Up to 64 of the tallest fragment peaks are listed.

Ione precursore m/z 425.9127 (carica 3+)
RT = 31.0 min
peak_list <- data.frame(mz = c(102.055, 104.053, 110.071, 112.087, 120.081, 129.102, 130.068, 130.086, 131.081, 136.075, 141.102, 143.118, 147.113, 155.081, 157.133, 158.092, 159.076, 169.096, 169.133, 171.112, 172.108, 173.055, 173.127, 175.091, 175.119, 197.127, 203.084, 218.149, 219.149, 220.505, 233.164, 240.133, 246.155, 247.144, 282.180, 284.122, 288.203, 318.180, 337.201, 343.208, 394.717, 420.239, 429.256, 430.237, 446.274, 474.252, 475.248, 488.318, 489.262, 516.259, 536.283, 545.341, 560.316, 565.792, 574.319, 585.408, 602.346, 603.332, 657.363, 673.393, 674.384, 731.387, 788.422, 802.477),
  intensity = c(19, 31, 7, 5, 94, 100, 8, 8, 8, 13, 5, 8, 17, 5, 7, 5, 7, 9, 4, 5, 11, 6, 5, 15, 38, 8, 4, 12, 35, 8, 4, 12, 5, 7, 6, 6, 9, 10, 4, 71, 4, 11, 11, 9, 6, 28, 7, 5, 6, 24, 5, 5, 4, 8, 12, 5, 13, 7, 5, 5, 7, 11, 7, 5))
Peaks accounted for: 175.119 = y1+; 246.155 = y2+; 343.208 = y3+; 172.108 = y3++; 474.252 = y4+; 602.346 = y5+; 731.387 = y6+; 489.262 = y8++; 574.319 = y10++; 446.274 = b4+; 545.341 = b5+; 674.384 = b6+; 802.477 = b7+; 158.092 = y1-NH3+; 169.096 = b2-NH3+; 282.180 = b3-NH3+; 141.102 = b3-H2O++; 429.256 = b4-NH3+; 657.363 = b6-NH3+; 420.239 = prec-NH3+++; 143.118 = internal GL-CO; 171.112 = internal GL; 219.149 = internal FV-CO; 247.144 = internal FV; 318.180 = internal GLF; 102.055 = imm(E); 104.053 = imm(M); 112.087 = imm(R-NH3); 120.081 = imm(F)
Suggested sequence: KGLFVEKMPAR
Match probability: 99%
Modifications: none; Chemical formula: C58H98N16O14S; Precursor error: -0.5 ppm; Matched intensity: 56%; Protein match: Ubiquitin carboxyl-terminal hydrolase 24 (USP24, Q9UPU5); Precursor neutral mass: 1274.716 Da; Order not fixed by the main ion series: G2-L3

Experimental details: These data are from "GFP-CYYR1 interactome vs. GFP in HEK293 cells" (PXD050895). The sample derives from Homo sapiens. Sample details: strain: HEK293; material: cell lysate; extract: GFP-Trap affinity pull-down. The peptides result from digestion with trypsin. MS/MS on Q Exactive HF-X, fragmentation by HCD.